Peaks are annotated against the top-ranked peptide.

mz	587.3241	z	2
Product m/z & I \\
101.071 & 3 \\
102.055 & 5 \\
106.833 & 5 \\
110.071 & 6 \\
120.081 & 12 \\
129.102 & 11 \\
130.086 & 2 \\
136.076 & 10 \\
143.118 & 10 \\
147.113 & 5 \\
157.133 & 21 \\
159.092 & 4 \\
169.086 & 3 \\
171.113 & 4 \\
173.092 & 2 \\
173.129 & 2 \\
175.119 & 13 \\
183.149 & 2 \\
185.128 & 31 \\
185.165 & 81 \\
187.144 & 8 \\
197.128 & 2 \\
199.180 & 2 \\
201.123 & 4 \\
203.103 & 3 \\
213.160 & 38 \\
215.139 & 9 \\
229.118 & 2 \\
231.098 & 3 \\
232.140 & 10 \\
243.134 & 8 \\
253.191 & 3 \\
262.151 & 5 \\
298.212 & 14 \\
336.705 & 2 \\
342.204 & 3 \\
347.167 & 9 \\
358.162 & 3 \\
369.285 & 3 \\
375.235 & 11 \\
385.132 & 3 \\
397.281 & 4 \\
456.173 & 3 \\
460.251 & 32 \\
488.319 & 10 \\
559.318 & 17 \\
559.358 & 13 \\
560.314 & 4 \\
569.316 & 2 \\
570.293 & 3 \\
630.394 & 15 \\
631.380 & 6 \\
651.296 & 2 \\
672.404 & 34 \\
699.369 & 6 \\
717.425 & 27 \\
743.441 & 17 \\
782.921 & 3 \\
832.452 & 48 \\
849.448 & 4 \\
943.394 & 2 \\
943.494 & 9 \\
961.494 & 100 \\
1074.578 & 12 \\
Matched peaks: 102.055 = imm(E) | 157.133 = internal-AI-CO | 173.129 = internal-LS-CO | 175.119 = y1 | 185.128 = internal-AI | 185.165 = a2 | 201.123 = internal-LS | 213.160 = b2 | 215.139 = internal-LE-CO | 243.134 = internal-LE | 262.151 = y2 | 298.212 = internal-AIL | 342.204 = b3 | 358.162 = internal-LED | 375.235 = y3 | 488.319 = y4 | 559.358 = y5 | 630.394 = y6 | 717.425 = y7 | 832.452 = y8 | 961.494 = y9 | 1074.578 = y10
ID: VLEDSAAILSR
Probability: 90%
Monoisotopic mass: 1172.6401 Da | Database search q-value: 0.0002 | Protein: DNA integrity scanning protein DisA (disA, A0ABY3GYB8) | Location: 153-163 | Species: Streptomyces albidoflavus | Measured neutral mass: 1172.634 Da | Order taken from the database: none

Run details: The digesting enzyme was trypsin. Precursors were fragmented using HCD; instrument: Orbitrap Exploris 480.